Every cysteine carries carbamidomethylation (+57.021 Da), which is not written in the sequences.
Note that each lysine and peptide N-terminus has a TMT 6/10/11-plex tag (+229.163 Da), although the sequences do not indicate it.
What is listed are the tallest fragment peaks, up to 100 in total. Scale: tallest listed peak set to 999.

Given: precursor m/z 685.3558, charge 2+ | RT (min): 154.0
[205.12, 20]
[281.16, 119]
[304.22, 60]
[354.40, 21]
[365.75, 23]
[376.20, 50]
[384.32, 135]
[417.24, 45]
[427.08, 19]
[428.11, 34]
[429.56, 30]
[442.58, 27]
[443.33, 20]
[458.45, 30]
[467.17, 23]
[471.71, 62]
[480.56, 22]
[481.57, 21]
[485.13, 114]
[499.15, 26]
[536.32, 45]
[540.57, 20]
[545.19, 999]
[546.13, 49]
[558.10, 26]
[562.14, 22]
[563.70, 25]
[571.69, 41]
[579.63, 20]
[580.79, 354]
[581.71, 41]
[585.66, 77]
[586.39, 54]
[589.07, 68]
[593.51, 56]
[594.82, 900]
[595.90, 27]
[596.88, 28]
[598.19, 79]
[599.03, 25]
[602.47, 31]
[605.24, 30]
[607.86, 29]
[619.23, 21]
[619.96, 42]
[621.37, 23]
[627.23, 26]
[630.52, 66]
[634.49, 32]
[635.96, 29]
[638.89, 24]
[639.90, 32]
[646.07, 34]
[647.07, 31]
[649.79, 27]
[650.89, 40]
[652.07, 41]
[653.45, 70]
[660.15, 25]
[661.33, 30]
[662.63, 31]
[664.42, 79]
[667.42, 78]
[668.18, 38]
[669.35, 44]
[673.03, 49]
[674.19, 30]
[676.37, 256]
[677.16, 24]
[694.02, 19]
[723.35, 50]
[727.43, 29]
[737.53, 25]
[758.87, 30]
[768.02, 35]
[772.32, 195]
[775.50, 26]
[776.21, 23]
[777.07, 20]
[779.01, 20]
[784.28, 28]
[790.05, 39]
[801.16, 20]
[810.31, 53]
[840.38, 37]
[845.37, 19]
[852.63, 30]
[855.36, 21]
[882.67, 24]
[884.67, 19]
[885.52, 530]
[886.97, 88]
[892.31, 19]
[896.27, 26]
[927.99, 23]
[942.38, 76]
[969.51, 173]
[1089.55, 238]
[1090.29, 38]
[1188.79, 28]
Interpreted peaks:
281.16 y2+
428.11 y3+
485.13 y4+
598.19 y5+
784.28 y6+
586.39 b3+
772.32 b4+
885.52 b5+
942.38 b6+
1089.55 b7+
676.37 p-H2O++
599.03 y5+ isotope
Candidate: IDQWIGM[+15.9949]VY (prob. 99%)
Theoretical neutral mass: 1368.6951 Da
Precursor mass error: +1.4 ppm
Bond coverage: 5 of 8
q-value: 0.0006
Source protein: arginine--tRNA ligase (PAPYR_3916, A0ABQ8UKX4)
Taxon: Paratrimastix pyriformis
Termini: one end was not made by the enzyme
Stretches of unproven order: I1-Q3, V8-Y9

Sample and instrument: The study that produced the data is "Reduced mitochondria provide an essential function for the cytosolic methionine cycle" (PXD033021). The sample originates from Paratrimastix pyriformis. Conditions of this sample: material: cells; tmt channels: differential centrifugation subcellular fractions (LOPIT). Proteins were subjected to digestion with trypsin. For these measurements the instrument was Orbitrap Fusion and fragmentation was done by CID. Fragment masses are of low resolution, good to about 0.5 m/z.